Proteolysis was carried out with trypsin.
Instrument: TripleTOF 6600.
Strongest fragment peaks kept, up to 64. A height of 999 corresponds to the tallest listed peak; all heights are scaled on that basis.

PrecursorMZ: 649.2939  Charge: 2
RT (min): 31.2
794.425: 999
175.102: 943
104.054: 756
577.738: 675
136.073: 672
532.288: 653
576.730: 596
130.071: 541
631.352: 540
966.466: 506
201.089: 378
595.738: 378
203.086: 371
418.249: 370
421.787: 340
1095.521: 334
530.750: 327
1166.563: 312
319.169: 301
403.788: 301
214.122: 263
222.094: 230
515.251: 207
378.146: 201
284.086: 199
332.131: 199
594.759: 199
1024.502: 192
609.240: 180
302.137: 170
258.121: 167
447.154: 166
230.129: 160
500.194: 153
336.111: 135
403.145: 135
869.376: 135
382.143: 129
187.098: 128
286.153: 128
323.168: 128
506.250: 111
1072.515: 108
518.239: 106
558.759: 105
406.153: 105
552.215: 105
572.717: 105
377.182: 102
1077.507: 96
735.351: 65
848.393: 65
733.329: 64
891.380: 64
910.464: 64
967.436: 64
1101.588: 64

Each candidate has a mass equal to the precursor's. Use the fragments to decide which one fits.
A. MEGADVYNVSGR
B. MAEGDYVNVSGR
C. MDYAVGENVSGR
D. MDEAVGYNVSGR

B: MAEGDYVNVSGR. The matched b and y ions number 5 for A, 10 for B, 4 for C and 5 for D.

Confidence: near certain
Peak assignments:
794.425  y7
104.054  M immonium
136.073  Y immonium
532.288  y5
631.352  y6
966.466  y9
201.089  internal AE
203.086  b2
418.249  y4
1095.521  y10
1166.563  y11
319.169  y3
214.122  internal VN
515.251  y5-NH3
332.131  b3
377.182  internal YVN
1077.507  y10-H2O